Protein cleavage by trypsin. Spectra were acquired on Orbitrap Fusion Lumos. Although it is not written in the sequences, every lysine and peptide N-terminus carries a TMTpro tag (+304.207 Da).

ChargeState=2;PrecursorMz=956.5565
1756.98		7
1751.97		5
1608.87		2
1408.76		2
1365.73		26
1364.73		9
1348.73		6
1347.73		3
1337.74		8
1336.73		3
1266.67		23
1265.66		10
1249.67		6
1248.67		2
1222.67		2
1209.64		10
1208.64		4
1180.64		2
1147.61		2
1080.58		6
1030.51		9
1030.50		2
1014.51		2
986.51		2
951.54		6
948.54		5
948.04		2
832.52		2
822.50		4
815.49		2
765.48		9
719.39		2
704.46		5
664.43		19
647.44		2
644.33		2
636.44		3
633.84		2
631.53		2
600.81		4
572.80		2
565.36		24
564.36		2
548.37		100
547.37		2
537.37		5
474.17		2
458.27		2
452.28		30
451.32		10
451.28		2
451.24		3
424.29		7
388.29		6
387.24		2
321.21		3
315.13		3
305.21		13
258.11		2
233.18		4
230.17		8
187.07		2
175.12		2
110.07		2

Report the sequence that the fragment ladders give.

Precursor m/z 956.5565, charge 2+, neutral mass 1911.098 Da.

Take water plus a proton (19.018) as the start and read the y series from the C-terminus:
y1 451.32: +432.30 = K(+304.21)
y2 548.37: +97.05 = P
y3 647.44: +99.07 = V
y4 704.46: +57.02 = G
y5 832.52: +128.06 = Q
y? 1248.67: +416.15 = an unresolved gap
y? 1347.73: +99.06 = V
What remains between the final y ion and the whole peptide (MH+)? 564.38 = possibly F + L/I, after taking off the terminal +304.21 (order not shown)

b ions: N-terminus first, starting mass one proton (1.007):
b1 452.28: +451.27 = F with the terminal +304.21
b2 565.36: +113.08 = L/I
b3 664.43: +99.07 = V
b4 765.48: +101.05 = T
b5 822.50: +57.02 = G
b6 951.54: +129.04 = E
b7 1080.58: +129.04 = E
b8 1208.64: +128.06 = Q
b9 1265.66: +57.02 = G
b10 1364.73: +99.07 = V
From the final b ion to the full peptide (MH+, water subtracted): 529.37 = possibly K(+304.21) + P (order not shown)

Match = FIVTGEEQGVPK, mass (calc.) = 1911.096 Da. The steps do not tell L from I, so the letters chosen there are not shown by the ladders.

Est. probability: 99%
Identified fragments:
187.07,int(GE)
258.11,int(EQ)
305.21,cleaved tag
315.13,int(EQG)
424.29,a1
451.32,y1
452.28,b1
537.37,a2
548.37,y2
565.36,b2
636.44,a3
647.44,y3
664.43,b3
704.46,y4
765.48,b4
815.49,y5-NH3
822.50,b5
832.52,y5
948.04,p-NH3^2
948.54,p-NH3^2 M+1
951.54,b6
1080.58,b7
1180.64,a8
1208.64,b8
1248.67,y9
1265.66,b9
1336.73,a10
1347.73,y10
1364.73,b10